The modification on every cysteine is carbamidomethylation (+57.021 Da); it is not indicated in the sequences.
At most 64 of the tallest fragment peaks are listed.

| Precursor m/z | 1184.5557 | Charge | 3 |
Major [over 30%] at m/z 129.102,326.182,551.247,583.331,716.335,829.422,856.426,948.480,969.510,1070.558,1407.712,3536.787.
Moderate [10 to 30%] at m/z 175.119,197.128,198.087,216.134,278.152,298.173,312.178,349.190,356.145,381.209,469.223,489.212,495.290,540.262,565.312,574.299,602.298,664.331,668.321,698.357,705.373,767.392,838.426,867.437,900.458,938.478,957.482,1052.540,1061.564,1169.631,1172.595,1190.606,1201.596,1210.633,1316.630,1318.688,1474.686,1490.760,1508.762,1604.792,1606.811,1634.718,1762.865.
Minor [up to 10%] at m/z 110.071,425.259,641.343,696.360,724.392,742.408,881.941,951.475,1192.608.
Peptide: TYSHLNIAGLVGSIDNDFCGTDMTIGTDSALHR 99%
PTMs: only the fixed ones; Molecular formula: C150H235N43O53S2; Theoretical neutral mass: 3550.6457 Da; Share of listed intensity explained: 48%; Bond coverage: 19 of 32; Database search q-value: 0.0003; Stretches of unproven order: T1-H4, G12-F18, G20-T21, M23-T24, G26-T27, S29-A30
Ion assignments: imm H (110.07); y1 (175.12); y2 (312.18); y3 (425.26); b4 (489.21); y5-H2O (565.31); a5 (574.30); y5 (583.33); b5 (602.30); y6 (698.36); b14-NH3^2 (705.37); b6 (716.34); b7 (829.42); y8-H2O (838.43); y8 (856.43); b8 (900.46); b9 (957.48); y9 (969.51); b10-H2O (1052.54); b10 (1070.56); b11 (1169.63); y11 (1201.60); y12 (1316.63); y14 (1474.69); y15 (1634.72)

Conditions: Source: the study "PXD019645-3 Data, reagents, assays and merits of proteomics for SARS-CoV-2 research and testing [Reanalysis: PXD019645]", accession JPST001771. Experimental condition: material: cells. Enzyme: trypsin. The experiment used Orbitrap Fusion Lumos as its mass spectrometer.